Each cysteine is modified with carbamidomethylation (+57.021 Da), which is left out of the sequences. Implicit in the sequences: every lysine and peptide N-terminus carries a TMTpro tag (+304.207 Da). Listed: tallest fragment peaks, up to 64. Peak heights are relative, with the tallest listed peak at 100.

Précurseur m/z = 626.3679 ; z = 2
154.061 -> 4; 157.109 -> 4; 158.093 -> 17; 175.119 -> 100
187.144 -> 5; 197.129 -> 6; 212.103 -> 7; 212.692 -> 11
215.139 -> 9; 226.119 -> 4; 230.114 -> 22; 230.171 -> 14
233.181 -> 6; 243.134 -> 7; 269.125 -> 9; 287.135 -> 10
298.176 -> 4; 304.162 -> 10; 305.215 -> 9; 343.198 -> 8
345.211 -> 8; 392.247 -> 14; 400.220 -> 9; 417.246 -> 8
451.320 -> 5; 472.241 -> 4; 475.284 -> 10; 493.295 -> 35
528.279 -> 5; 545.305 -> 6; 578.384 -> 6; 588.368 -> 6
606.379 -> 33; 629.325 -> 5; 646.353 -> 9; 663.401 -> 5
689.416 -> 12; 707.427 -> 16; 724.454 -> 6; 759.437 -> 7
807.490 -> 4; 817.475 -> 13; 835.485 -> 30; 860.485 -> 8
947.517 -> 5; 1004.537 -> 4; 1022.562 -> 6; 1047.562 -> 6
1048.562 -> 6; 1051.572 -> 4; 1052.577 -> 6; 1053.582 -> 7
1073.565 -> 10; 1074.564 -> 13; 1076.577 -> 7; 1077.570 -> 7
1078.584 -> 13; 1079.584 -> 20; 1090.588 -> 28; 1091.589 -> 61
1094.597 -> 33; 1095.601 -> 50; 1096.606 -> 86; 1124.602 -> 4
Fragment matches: 157.109 is y1-H2O+ | 158.093 is y1-NH3+ | 175.119 is y1+ | 187.144 is internal TI-CO | 197.129 is internal TI-H2O | 212.103 is internal TQ-H2O | 215.139 is internal TI | 230.114 is internal TQ | 243.134 is internal IE | 287.135 is y2-NH3+ | 304.162 is y2+ | 305.215 is cleaved tag | 343.198 is internal ITQ | 392.247 is b1+ | 400.220 is y3-NH3+ | 417.246 is y3+ | 472.241 is internal TQIE | 475.284 is b2-H2O+ | 493.295 is b2+ | 528.279 is y4-NH3+ | 545.305 is y4+ | 578.384 is a3+ | 588.368 is b3-H2O+ | 606.379 is b3+ | 629.325 is y5-NH3+ | 646.353 is y5+ | 689.416 is b4-H2O+ | 707.427 is b4+ | 759.437 is y6+ | 807.490 is a5+ | 817.475 is b5-H2O+ | 835.485 is b5+ | 860.485 is y7+
Putative peptide: STITQIER
ID confidence: high
Elemental formula: C47[13C]7H95N13[15N]2O18 | Share of listed intensity explained: 50% | Bonds covered: 7 of 7 | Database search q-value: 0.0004 | From protein: Solute carrier organic anion transporter family member 1C1 (Slco1c1, Q9EPZ7) | Protein positions: 65-72

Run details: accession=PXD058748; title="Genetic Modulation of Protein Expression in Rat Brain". Organism of origin: Rattus norvegicus. Recorded for this sample: material: whole brain. Protease for the digest: trypsin. Fragmentation was carried out by HCD, with Orbitrap Fusion as the instrument.